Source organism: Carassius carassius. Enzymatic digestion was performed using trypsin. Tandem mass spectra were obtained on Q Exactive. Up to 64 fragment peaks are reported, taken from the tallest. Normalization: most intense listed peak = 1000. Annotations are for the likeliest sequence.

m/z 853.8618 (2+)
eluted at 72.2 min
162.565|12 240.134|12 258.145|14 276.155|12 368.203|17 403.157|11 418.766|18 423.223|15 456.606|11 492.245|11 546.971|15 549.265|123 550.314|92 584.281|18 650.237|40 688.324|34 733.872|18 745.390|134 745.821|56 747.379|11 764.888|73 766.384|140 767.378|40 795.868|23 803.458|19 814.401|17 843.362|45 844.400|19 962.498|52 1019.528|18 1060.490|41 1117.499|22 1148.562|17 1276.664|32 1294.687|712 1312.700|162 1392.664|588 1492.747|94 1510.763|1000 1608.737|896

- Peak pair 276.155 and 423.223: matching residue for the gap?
  That is a gap of 147.068, so it matches phenylalanine (F) (residue mass 147.068).

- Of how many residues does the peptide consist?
  14 residues.

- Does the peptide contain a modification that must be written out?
  Yes: phosphorylation on S7 and phosphorylation on S11.

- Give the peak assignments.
  1392.664 y12-98; 766.384 b7-98; 745.390 y7-98; 549.265 y5-98; 745.821 y12^2+; 962.498 b9-98; 843.362 y7; 1060.490 b9; 1117.499 b10; 584.281 b5; 1019.528 b10-98; 368.203 PNR internal; 423.223 y3; 258.145 y2-18; 276.155 y2; 492.245 y4-98

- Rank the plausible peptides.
  1. TDPNRLS[Phospho]PVGS[Phospho]FEK - 98%

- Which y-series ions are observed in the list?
  y2, y3, y7 and y12.

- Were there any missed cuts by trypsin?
  1 left uncut: after R5.

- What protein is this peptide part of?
  Microtubule-associated protein (LOC113053035, A0A6P6KM76, Carassius auratus), residues 954 to 967; number of other genes with the same peptide: 1.

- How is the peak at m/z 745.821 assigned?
  It is y12^2+ at m/z 745.821: the last 12 residues (PNRLSPVGSFEK), charge 2+.